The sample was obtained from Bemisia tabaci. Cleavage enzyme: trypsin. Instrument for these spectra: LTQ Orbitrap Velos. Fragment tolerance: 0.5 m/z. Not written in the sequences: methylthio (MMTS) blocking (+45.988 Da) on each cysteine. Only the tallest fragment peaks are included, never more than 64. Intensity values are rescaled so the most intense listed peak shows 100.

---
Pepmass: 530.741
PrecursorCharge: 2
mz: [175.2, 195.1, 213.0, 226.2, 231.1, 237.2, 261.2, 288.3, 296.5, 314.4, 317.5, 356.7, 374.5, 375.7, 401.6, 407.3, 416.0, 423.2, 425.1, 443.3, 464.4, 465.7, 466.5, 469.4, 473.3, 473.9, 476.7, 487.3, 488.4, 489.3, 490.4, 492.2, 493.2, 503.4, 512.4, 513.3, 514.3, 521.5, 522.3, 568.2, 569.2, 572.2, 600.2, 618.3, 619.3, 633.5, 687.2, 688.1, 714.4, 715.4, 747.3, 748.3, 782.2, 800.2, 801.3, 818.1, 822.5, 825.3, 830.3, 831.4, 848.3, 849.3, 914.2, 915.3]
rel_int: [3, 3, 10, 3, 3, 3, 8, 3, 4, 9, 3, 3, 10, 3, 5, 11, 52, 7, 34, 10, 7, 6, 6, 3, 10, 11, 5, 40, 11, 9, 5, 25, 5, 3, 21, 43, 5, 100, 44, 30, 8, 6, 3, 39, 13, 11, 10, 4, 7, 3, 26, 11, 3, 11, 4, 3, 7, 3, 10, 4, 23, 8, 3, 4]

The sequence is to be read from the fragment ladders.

Precursor at m/z 530.741 and 2+, hence neutral mass 1059.467 Da.

y series read C-terminus first; origin at water plus a proton (19.018):
y2 261.2: +242.2 = tentatively E + L/I, or K/Q + N, order unknown
y ion 618.3: +357.1 = a stretch that the mass alone does not identify
y ion 747.3: +129.0 = E
y ion 848.3: +101.0 = T
Final y -> MH+: 212.2 = tentatively D + P, or L/I + V, order unknown

Here is the b series, read from the N-terminus and starting from a proton (1.007):
b2 213.0: +212.0 = tentatively D + P, or L/I + V, order unknown
b4 443.3: +230.3 = tentatively D + D, or E + T, or M + V, order unknown
b5 572.2: +128.9 = E
b6 687.2: +115.0 = D
b7 800.2: +113.0 = L/I
b8 914.2: +114.0 = N
MH+ less water exceeds the last b ion by 128.3, corresponding to K/Q

Sequence with mass gaps: {212.0}TEEDLN(K/Q). Any L could be I.

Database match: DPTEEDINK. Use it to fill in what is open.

212.0: DP, 212.080 by calculation
The whole peptide comes to 1059.472 Da, against 1059.467 measured.

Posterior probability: 99%
Interpreted peaks: 261.2 y(2)+ +NK, 618.3 y(5)+ +EDI, 747.3 y(6)+ +E, 374.5 y(6)++, 848.3 y(7)+ +T, 473.3 y(8)++ +P, 213.0 b(2)+ +DP, 443.3 b(4)+ +TE, 572.2 b(5)+ +E, 687.2 b(6)+ +D, 800.2 b(7)+ +I, 914.2 b(8)+ +N, 830.3 y(7)-H2O+, 195.1 b(2)-H2O+, 782.2 b(7)-H2O+, 425.1 b(4)-H2O+ or y(7)++, 521.5 parent-H2O++, 619.3 y(5)+ isotope, 688.1 b(6)+ isotope, 748.3 y(6)+ isotope, 801.3 b(7)+ isotope, 849.3 y(7)+ isotope